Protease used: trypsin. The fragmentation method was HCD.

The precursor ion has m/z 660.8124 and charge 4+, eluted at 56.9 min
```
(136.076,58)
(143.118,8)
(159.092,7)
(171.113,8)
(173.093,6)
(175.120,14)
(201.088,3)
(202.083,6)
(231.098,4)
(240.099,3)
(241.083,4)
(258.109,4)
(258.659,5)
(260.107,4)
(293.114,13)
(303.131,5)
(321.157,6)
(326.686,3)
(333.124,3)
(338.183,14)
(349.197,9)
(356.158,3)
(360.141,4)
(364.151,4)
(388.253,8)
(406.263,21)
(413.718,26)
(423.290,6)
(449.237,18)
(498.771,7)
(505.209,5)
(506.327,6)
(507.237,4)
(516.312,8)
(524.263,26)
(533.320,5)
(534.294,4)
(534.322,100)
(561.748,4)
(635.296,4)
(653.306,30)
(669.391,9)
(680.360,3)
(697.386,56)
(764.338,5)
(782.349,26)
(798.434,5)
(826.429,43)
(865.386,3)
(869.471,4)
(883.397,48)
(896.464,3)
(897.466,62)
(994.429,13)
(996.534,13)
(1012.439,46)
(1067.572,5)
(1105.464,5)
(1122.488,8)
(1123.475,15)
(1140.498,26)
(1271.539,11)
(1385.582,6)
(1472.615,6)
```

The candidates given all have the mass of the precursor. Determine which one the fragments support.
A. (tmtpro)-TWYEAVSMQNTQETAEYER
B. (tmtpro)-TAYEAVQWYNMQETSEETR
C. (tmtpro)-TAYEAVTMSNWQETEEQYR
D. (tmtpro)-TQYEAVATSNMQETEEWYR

The answer is D.

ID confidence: very high, 99%
Assigned peaks:
136.076 → immonium Y
143.118 → internal AV-CO
159.092 → immonium W
171.113 → internal AV
173.093 → internal AT
175.120 → y1
201.088 → internal EA
202.083 → internal SN
231.098 → internal ET
240.099 → internal QE-H2O
258.109 → internal QE
260.107 → internal MQ
293.114 → internal YE
303.131 → internal TSN
321.157 → y2-NH3
333.124 → internal SNM
338.183 → y2
360.141 → internal ETE
364.151 → internal YEA
406.263 → b1
506.327 → a2
507.237 → y3-NH3
516.312 → b2-H2O
524.263 → y3
534.322 → b2
561.748 → y8-H2O²⁺
635.296 → y4-H2O
653.306 → y4
669.391 → a3
680.360 → b3-NH3
697.386 → b3
764.338 → y5-H2O
782.349 → y5
798.434 → a4
826.429 → b4
865.386 → y6-H2O
869.471 → a5
883.397 → y6
897.466 → b5
994.429 → y7-H2O
996.534 → b6
1012.439 → y7
1067.572 → b7
1122.488 → y8-H2O
1123.475 → y8-NH3
1140.498 → y8
1271.539 → y9
1385.582 → y10
1472.615 → y11